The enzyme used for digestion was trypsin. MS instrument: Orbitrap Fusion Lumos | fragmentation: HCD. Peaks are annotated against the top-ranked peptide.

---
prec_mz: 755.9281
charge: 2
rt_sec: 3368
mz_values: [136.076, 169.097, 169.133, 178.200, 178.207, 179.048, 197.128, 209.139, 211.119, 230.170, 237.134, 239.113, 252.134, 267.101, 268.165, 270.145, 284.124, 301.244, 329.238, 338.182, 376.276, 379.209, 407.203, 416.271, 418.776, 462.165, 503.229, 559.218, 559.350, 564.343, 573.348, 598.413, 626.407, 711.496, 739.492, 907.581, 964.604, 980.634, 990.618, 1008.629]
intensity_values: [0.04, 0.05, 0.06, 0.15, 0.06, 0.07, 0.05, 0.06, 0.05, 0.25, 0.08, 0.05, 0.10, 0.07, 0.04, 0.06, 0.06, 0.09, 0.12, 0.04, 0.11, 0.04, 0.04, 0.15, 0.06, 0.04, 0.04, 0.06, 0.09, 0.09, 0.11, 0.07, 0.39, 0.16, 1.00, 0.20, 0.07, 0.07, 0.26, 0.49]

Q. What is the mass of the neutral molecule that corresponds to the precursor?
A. Multiplying (m/z − 1.00728) by 2 gives a neutral mass of 1509.842 Da.

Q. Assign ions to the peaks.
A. 267.101 (y2+ +TM[Oxidation]), 503.229 (y4+ +HV), 329.238 (b1+ +[TMT6plex]-V), 416.271 (b2+ +S), 626.407 (b4+ +PL), 739.492 (b5+ +L), 907.581 (b7+ +PA), 1008.629 (b8+ +T), 573.348 (b9++ +H), 990.618 (b8-H2O+), 564.343 (b9-H2O++), 301.244 (a1+), 598.413 (a4+), 711.496 (a5+), 980.634 (a8+), 169.097 (internal-PA), 209.139 (internal-HV-CO), 211.119 (internal-TH-CO), 237.134 (internal-HV), 239.113 (internal-TH), 252.134 (internal-PAT-H2O), 270.145 (internal-PAT), 338.182 (internal-THV), 407.203 (internal-PATH), 230.170 (tag ion)

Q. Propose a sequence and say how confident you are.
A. [TMT6plex]-VSPLLPATHVTM[Oxidation] - almost certain

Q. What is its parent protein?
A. Isoleucine--tRNA ligase, mitochondrial (Iars2, Q8BIJ6), residues 373 to 384.

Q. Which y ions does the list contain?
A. y2 and y4.

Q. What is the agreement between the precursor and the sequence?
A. From the calculated m/z, 755.9287, an error of -0.8 ppm follows.

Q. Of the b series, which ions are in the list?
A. b1, b2, b4, b5, b7, b8 and b9.